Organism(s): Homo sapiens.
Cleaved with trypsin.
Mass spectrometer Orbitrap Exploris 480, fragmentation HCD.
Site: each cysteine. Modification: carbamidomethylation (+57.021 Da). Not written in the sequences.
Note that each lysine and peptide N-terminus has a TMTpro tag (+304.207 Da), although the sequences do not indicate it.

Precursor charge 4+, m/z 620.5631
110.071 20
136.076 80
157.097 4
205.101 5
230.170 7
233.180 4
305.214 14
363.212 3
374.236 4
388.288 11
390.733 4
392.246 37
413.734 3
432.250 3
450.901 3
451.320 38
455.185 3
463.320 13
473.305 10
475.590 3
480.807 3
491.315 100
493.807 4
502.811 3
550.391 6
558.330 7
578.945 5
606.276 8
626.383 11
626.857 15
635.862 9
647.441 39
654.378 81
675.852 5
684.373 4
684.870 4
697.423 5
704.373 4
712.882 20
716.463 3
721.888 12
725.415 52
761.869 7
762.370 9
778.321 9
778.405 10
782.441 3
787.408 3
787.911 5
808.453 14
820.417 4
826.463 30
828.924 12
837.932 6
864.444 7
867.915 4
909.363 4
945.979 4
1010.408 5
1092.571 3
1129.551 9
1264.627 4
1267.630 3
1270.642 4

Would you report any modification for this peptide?
Yes. What should be reported: phosphorylation on S13.

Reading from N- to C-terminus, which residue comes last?
Lysine, i.e. K.

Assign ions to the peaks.
451.320 [y1]; 550.391 [y2]; 647.441 [y3]; 675.852 [y8^2]; 450.901 [y8^3]; 761.869 [y10^2]; 392.246 [b1]; 491.315 [b2]; 654.378 [b3]; 725.415 [b4]; 826.463 [b5]; 1129.551 [b8]; 716.463 [y4-98]; 493.807 [y6-98^2]; 558.330 [y7-98^2]; 626.857 [y8-98^2]; 684.373 [y9-98^2]; 712.882 [y10-98^2]; 778.405 [y11-98^2]; 828.924 [y12-98^2]; 864.444 [y13-98^2]; 945.979 [y14-98^2]; 473.305 [b2-18]; 808.453 [b5-18]; 867.915 [b13-98^2]; 463.320 [a2]; 626.383 [a3]; 697.423 [a4]; 110.071 [imm. H]; 136.076 [imm. Y]; 305.214 [cleaved tag]; 684.870 [y9-98^2 isotope]; 762.370 [y10^2 isotope]

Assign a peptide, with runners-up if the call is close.
1. SVYATMGDHENRS[+79.9663]PVK [99%]

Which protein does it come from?
Msx2-interacting protein (SPEN, Q96T58), residues 1906 to 1921.

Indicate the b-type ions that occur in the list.
b1, b2, b3, b4, b5 and b8.

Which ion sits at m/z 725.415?
m/z 725.415 = b4; the first 4 residues (SVYA), charge 1+.